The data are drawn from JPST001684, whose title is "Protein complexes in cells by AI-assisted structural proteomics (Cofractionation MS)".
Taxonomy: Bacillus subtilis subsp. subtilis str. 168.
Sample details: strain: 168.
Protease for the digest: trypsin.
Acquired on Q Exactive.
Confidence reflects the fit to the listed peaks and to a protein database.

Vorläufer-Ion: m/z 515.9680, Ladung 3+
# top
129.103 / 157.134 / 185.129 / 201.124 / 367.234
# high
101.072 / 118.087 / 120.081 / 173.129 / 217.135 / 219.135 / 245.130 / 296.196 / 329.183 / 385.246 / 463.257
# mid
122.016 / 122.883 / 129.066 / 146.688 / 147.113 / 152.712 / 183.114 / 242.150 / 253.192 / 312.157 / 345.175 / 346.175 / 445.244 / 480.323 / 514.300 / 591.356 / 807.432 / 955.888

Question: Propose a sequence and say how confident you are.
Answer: LAISLQISEKPFTV
Assignment confidence: 99%
Lower-ranked matches: none in contention

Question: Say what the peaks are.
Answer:
imm(Q): 101.072
y(1): 118.087
imm(F): 120.081
a(2): 157.134
b(2): 185.129
y(2)-H2O: 201.124
internal PF-CO: 217.135
y(2): 219.135
internal LQ: 242.150
internal PF: 245.130
internal SLQ: 329.183
internal PFT: 346.175
b(4)-H2O: 367.234
b(4): 385.246
y(4)-H2O: 445.244
y(4): 463.257
b(5)-H2O: 480.323
y(5): 591.356
y(7): 807.432